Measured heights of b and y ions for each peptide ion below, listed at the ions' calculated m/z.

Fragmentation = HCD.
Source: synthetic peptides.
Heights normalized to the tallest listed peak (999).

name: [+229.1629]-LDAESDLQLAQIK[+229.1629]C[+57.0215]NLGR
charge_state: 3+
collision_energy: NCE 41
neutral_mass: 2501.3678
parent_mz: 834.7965
175.119 [180] = y1
232.140 [80] = y2
343.254 [180] = b1
345.224 [60] = y3
458.281 [569] = b2
529.318 [210] = b3
609.353 [80] = y8(2+)
619.298 [120] = y5
644.872 [50] = y9(2+)
658.361 [320] = b4
701.414 [40] = y10(2+)
745.393 [100] = b5
765.443 [50] = y11(2+)
821.985 [120] = y12(2+)
860.420 [999] = b6
973.504 [210] = b7
976.556 [90] = y6
1089.640 [80] = y7
1101.562 [160] = b8
1217.699 [90] = y8
1288.736 [130] = y9
1401.820 [60] = y10

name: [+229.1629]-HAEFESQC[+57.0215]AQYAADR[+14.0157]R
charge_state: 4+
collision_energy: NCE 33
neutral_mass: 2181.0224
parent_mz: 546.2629
173.121 [110] = y2(2+)
175.119 [60] = y1
184.118 [60] = b1(2+)
219.637 [100] = b2(2+)
284.158 [579] = b3(2+)
301.672 [20] = y5(2+)
345.236 [200] = y2
357.692 [300] = b4(2+)
367.229 [360] = b1
375.514 [20] = y9(3+)
383.204 [40] = y6(2+)
422.214 [310] = b5(2+)
438.266 [260] = b2
447.233 [70] = y7(2+)
465.730 [90] = b6(2+)
482.752 [250] = y8(2+)
529.759 [20] = b7(2+)
531.300 [20] = y4
562.767 [619] = y9(2+)
567.309 [719] = b3
602.337 [10] = y5
609.774 [30] = b8(2+)
626.796 [290] = y10(2+)
670.312 [999] = y11(2+)
709.322 [30] = b10(2+)
714.377 [190] = b4
734.833 [380] = y12(2+)
790.854 [30] = b11(2+)
808.368 [230] = y13(2+)
843.420 [100] = b5
872.889 [30] = y14(2+)
930.452 [30] = b6
1058.510 [20] = b7

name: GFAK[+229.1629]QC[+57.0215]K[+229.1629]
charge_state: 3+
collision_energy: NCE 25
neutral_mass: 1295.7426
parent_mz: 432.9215
205.097 [649] = b2
268.657 [80] = y2(2+)
276.134 [240] = b3
317.200 [160] = b4(2+)
332.686 [140] = y3(2+)
376.276 [869] = y1
381.229 [80] = b5(2+)
511.315 [999] = y4(2+)
536.306 [759] = y2
546.834 [929] = y5(2+)
633.392 [280] = b4
664.365 [629] = y3

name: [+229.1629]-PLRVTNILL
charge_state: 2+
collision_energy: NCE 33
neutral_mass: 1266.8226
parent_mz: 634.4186
132.102 [20] = y1
245.186 [120] = y2
348.242 [10] = b4(2+)
398.766 [20] = b5(2+)
455.787 [190] = b6(2+)
512.329 [579] = b7(2+)
568.871 [999] = b8(2+)
596.408 [10] = b3
910.567 [40] = b6
1023.651 [100] = b7
1136.735 [10] = b8

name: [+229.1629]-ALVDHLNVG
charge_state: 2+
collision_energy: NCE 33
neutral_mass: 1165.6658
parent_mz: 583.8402
175.108 [10] = y2
289.151 [20] = y3
301.207 [10] = b1
383.226 [819] = b5(2+)
402.235 [10] = y4
414.291 [30] = b2
439.768 [320] = b6(2+)
496.790 [999] = b7(2+)
513.360 [50] = b3
539.294 [10] = y5
546.324 [200] = b8(2+)
628.387 [370] = b4
765.446 [170] = b5
878.530 [40] = b6

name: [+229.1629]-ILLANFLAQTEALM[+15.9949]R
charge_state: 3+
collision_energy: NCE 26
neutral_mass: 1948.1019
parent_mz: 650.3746
175.119 [50] = y1
322.154 [80] = y2
343.254 [10] = b1
368.687 [20] = y6(2+)
432.716 [70] = y7(2+)
435.238 [110] = y3
456.338 [40] = b2
468.234 [40] = y8(2+)
506.276 [200] = y4
524.776 [30] = y9(2+)
569.422 [120] = b3
598.311 [10] = y10(2+)
635.318 [300] = y5
640.460 [150] = b4
736.366 [529] = y6
754.502 [999] = b5
864.424 [470] = y7
901.571 [819] = b6
935.461 [629] = y8
1014.655 [240] = b7
1048.546 [100] = y9
1085.692 [190] = b8
1195.614 [20] = y10

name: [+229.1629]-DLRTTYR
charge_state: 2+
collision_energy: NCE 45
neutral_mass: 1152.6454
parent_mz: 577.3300
175.119 [999] = y1
338.182 [150] = y2
345.197 [799] = b1
348.693 [60] = y5(2+)
405.235 [799] = y6(2+)
439.230 [110] = y3
458.281 [160] = b2
540.278 [330] = y4
809.463 [50] = y6

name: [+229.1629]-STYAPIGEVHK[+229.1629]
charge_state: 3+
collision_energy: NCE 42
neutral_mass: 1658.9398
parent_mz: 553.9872
257.171 [370] = y2(2+)
306.705 [50] = y3(2+)
317.202 [60] = b1
376.276 [599] = y1
399.737 [40] = y5(2+)
418.250 [230] = b2
456.279 [20] = y6(2+)
504.806 [20] = y7(2+)
513.335 [450] = y2
581.313 [529] = b3
612.403 [120] = y3
652.350 [999] = b4
741.446 [20] = y4
749.403 [30] = b5
798.467 [130] = y5
862.487 [40] = b6
911.551 [30] = y6
919.509 [60] = b7
1008.604 [20] = y7
1048.551 [50] = b8